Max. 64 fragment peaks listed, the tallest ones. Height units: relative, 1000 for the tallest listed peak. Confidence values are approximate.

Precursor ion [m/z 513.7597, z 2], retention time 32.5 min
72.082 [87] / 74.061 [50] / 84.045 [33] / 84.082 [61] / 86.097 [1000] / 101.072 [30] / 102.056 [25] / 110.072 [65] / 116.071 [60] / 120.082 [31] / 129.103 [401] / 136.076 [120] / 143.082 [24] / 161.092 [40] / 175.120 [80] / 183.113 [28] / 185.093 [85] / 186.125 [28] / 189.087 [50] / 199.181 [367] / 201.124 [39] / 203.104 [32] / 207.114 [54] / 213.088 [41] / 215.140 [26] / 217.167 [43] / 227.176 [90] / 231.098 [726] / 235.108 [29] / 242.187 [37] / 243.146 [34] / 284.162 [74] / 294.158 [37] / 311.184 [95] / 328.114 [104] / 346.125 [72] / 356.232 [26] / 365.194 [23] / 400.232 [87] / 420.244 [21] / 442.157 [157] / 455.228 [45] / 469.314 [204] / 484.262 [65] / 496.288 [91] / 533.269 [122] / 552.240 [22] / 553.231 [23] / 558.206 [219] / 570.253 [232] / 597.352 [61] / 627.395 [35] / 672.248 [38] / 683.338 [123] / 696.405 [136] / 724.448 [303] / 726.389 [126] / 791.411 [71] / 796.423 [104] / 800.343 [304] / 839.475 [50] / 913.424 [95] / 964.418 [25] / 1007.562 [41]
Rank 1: ILKNPDDPD
How sure: very high, 99%
PTMs: none
Precursor mass error: +1.9 ppm
Source protein: Filaggrin (FLG, P20930)
Residues: 44-52
Species: Homo sapiens
Measured neutral mass: 1025.505 Da
Peak annotations:
m/z 84.082: Imm-K-NH3
m/z 86.097: Imm-L/I
m/z 199.181: a2
m/z 213.088: y2-H2O
m/z 227.176: b2
m/z 231.098: y2
m/z 242.187: int(LK)
m/z 243.146: int(KN)
m/z 328.114: y3-H2O
m/z 346.125: y3
m/z 356.232: int(LKN)
m/z 442.157: int(NPDD)
m/z 455.228: int(KNPD)
m/z 469.314: b4
m/z 558.206: y5
m/z 672.248: y6
m/z 796.423: b7
m/z 800.343: y7
m/z 913.424: y8

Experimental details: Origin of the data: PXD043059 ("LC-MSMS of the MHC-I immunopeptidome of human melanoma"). The sample material stems from Homo sapiens. The spectra come from peptides that were not subjected to protease digestion. MS instrument: orbitrap.